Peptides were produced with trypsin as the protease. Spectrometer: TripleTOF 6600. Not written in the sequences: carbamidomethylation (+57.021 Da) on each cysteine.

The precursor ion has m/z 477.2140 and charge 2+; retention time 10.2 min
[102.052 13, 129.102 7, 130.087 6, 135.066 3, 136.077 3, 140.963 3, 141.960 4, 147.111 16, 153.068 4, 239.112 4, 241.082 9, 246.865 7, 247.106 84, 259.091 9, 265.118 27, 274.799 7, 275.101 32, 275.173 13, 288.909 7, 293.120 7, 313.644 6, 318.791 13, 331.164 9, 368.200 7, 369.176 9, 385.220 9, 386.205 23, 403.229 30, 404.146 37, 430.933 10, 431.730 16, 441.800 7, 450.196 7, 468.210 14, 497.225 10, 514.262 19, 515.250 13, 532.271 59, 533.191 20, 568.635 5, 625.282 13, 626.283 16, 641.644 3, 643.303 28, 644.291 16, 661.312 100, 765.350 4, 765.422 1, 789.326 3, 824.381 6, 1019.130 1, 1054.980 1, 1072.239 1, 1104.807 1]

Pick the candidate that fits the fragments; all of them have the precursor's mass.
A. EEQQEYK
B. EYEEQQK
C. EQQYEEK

Candidate B. Count the b and y ions that match: 3 for A, 7 for B and 2 for C.

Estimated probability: 99%
Matched peaks: 661.312: y5, 532.271: y4, 404.146: b3-H2O, 275.101: b2-H2O, 403.229: y3, 643.303: y5-H2O, 265.118: a2, 386.205: y3-NH3, 533.191: b4-H2O, 514.262: y4-H2O, 147.111: y1, 644.291: y5-NH3, 468.210: parent-H2O++, 275.173: y2, 515.250: y4-NH3, 259.091: int EE, 241.082: int EE-H2O, 331.164: y5++, 385.220: y3-H2O, 129.102: y1-H2O, 130.087: y1-NH3, 824.381: y6, 136.077: Y immonium